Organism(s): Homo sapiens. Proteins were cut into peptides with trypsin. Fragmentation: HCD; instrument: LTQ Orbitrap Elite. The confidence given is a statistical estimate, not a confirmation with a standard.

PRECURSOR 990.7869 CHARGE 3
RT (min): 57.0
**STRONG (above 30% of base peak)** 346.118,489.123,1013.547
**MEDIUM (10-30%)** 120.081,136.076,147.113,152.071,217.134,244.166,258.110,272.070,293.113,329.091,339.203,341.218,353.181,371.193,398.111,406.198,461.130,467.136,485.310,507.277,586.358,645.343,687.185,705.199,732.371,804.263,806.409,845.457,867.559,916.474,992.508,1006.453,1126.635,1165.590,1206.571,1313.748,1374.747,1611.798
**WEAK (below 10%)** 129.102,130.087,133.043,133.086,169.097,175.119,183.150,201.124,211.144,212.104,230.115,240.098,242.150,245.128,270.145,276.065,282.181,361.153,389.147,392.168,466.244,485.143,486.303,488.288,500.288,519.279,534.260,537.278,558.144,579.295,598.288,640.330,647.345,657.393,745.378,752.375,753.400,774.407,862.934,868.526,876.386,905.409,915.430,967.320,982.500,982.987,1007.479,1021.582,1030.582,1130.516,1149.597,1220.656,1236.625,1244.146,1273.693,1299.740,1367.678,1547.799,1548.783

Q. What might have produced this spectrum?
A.
1) [-17.0265]-QC[+57.0215]GC[+57.0215]SEVYLDC[+57.0215]LQTFLPALSC[+57.0215]PLQK (confidence 99%)

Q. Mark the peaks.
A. 120.081 -> F immonium; 129.102 -> y1-H2O; 130.087 -> y1-NH3; 133.043 -> C(cam) immonium; 136.076 -> Y immonium; 147.113 -> y1; 272.070 -> b2; 282.181 -> LPA internal; 329.091 -> b3; 339.203 -> PLQ internal; 361.153 -> LSC[+57.0215] internal; 389.147 -> LDC[+57.0215] internal; 461.130 -> a4; 485.310 -> y4; 489.123 -> b4; 507.277 -> y9 2+; 558.144 -> b5-H2O; 645.343 -> y5; 687.185 -> b6-H2O; 705.199 -> b6; 732.371 -> y6; 804.263 -> b7; 845.457 -> y7; 967.320 -> b8; 1013.547 -> y9; 1126.635 -> y10; 1273.693 -> y11; 1374.747 -> y12
Further peaks fit a co-eluting peptide: QELPFM[+15.9949]ATENIIMAMVK (2+), giving 258.110 -> b2; 371.193 -> b3; 1149.597 -> y10; 1367.678 -> y12; 1611.798 -> y14